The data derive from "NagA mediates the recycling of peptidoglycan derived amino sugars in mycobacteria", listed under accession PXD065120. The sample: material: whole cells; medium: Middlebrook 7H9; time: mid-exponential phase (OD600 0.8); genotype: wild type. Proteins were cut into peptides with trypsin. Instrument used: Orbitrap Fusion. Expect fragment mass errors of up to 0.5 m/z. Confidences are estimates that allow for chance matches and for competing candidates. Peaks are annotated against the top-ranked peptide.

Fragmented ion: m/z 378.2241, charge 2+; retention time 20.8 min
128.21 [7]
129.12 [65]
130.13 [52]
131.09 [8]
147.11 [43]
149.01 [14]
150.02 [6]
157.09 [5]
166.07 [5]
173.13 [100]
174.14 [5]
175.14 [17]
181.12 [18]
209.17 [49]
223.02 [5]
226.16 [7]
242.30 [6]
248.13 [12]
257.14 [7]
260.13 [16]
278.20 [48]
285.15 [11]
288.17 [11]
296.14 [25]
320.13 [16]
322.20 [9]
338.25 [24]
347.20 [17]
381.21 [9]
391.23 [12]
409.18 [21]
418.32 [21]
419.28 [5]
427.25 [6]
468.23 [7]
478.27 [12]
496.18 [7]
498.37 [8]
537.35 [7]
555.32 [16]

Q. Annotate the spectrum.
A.
- 147.11: y1
- 260.13: y2
- 347.20: y3
- 418.32: y4
- 555.32: y5
- 278.20: y5²⁺
- 338.25: b3
- 409.18: b4
- 496.18: b5
- 129.12: y1-H2O
- 537.35: y5-H2O
- 320.13: b3-H2O
- 391.23: b4-H2O
- 478.27: b5-H2O
- 173.13: a2
- 381.21: a4
- 468.23: a5
- 419.28: y4 13C

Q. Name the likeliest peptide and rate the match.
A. SLHASIK
Reliability: 99%